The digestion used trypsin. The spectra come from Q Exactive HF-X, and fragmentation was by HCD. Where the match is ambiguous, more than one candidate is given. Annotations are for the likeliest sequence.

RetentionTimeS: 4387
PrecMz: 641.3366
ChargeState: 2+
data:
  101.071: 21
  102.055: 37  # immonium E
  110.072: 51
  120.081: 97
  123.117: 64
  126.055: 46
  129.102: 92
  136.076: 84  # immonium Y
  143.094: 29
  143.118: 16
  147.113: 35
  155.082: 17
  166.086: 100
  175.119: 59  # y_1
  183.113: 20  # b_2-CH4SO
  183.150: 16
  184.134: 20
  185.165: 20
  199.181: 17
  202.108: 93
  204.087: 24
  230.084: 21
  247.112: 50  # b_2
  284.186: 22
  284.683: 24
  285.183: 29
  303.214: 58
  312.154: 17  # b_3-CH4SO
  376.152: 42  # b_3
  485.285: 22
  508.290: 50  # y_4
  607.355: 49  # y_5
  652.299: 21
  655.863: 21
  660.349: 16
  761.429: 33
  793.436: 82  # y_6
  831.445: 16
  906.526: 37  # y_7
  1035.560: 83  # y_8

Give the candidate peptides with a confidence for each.
VM[Oxidation]ELWVGYLR (0.99)

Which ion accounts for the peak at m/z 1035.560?
Peak at m/z 1035.560, assigned y_8: the last 8 residues (ELWVGYLR), charge 1+.